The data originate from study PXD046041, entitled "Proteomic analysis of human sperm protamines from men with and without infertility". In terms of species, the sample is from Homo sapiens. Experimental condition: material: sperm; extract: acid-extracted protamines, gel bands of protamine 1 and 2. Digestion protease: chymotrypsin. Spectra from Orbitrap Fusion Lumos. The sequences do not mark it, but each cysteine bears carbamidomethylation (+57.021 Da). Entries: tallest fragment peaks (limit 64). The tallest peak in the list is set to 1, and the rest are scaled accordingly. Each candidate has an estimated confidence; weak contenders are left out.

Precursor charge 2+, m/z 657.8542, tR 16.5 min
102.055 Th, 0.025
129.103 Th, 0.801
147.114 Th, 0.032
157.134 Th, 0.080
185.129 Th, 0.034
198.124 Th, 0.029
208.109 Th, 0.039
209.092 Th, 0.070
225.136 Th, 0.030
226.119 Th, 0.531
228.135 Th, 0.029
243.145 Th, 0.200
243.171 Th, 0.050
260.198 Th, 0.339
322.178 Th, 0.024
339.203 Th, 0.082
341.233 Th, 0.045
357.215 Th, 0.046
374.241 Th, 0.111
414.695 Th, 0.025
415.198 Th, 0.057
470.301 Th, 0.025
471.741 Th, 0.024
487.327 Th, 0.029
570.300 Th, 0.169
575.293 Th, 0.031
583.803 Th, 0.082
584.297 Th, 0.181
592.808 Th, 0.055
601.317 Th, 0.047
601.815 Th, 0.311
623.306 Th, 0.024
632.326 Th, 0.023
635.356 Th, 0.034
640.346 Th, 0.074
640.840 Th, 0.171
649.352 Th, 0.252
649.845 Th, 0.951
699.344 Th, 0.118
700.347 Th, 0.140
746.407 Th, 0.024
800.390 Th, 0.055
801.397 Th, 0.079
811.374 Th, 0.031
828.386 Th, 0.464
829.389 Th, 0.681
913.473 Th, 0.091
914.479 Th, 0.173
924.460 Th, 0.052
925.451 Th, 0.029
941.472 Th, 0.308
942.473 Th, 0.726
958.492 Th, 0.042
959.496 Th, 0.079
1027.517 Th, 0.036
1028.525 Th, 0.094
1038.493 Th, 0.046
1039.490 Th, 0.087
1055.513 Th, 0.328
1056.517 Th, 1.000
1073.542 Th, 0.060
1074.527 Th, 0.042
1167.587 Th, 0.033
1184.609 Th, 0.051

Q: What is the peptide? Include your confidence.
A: AIRNDEELNKL - very high

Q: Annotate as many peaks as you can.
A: imm(E) 102.055 | a2 157.134 | b2 185.129 | y2-NH3 243.171 | y2 260.198 | b3 341.233 | y3-NH3 357.215 | y3 374.241 | b7(2+) 414.695 | y4-NH3 470.301 | y4 487.327 | b5 570.300 | b6 699.344 | a7 800.390 | b7 828.386 | a8 913.473 | b8 941.472 | a9 1027.517 | b9-NH3 1038.493 | b9 1055.513

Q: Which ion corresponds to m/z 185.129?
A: m/z 185.129 = b2; the first 2 residues (AI), charge 1+.